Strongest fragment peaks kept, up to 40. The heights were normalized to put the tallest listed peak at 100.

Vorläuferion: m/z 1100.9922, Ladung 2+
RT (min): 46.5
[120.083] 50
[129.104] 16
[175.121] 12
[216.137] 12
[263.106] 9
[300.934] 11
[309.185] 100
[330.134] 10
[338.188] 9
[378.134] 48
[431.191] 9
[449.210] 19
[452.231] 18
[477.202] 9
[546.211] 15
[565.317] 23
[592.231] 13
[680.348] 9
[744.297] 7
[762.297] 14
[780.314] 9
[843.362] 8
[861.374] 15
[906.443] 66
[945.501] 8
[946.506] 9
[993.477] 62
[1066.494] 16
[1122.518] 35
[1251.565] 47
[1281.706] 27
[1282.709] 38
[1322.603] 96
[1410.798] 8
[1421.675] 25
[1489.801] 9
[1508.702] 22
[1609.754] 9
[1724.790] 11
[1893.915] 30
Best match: FDDVDTSVAEESPEDLNYR (confidence 0.99)
Modified residues: none
Chemical formula: C93H137N23O39
Bond coverage: 16 of 18
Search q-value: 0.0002
Residues whose order the peaks leave open: F1-D2, P13-E14
Peak assignments:
120.083,imm F
175.121,y1
263.106,b2
330.134,int DDV
338.188,y2
378.134,b3
449.210,a4
452.231,y3
477.202,b4
565.317,y4
592.231,b5
680.348,y5
762.297,b7-H2O
780.314,b7
861.374,b8-H2O
906.443,y7
993.477,y8
1122.518,y9
1251.565,y10
1322.603,y11
1421.675,y12
1508.702,y13
1609.754,y14
1724.790,y15

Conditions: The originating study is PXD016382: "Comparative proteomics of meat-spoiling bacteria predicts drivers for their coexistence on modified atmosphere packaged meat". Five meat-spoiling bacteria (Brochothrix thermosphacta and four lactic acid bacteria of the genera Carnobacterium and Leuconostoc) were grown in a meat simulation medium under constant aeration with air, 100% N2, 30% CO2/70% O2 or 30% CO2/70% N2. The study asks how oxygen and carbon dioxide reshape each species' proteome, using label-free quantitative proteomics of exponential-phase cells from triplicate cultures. Digestion was done with trypsin. The spectra come from Q Exactive HF-X, and fragmentation was by HCD.